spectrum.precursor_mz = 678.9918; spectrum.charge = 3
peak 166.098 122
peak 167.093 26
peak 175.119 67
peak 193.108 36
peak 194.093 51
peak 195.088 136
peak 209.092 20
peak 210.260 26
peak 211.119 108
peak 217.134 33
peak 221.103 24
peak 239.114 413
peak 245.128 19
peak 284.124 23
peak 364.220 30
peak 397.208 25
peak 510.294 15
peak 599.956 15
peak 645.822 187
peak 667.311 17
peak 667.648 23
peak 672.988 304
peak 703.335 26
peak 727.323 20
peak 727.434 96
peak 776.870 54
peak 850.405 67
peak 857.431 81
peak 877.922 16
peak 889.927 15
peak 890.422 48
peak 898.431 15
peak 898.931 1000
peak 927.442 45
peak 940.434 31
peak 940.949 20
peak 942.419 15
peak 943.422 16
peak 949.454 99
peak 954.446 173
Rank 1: HTPFFN(+0.98)NYRPQFYFR - 0.98
Mass error: -0.0 ppm; Share of listed intensity explained: 72%; Bond coverage: 8 of 14; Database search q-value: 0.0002; Protein match: Elongation factor Tu (tuf1, Q0K5Z9); Protein's organism: Cupriavidus necator; Order taken from the database: N7-R9, P10-F14
Peaks accounted for: 175.119 (y1), 211.119 (a2), 217.134 (int. PF-28), 221.103 (b2-18), 239.114 (b2), 245.128 (int. PF), 645.822 (y9^2), 672.988 (parent-18^3), 703.335 (y10^2), 727.323 (b6-18), 776.870 (y11^2), 850.405 (y12^2), 857.431 (y6), 890.422 (y13-17^2), 898.931 (y13^2), 940.949 (y14-17^2), 949.454 (y14^2)

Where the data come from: The sample was taken from Cupriavidus necator H16. Recorded for this sample: strain: H16 (DSM 428); genome: GCA_000009285.2; material: whole cells; setting: chemostat steady state; medium: minimal medium, ammonium limitation (fructose carbon source); dilution rate: 0.20 per hour. Peptides were produced with trypsin as the protease. Spectra from Q Exactive HF, fragmentation method HCD.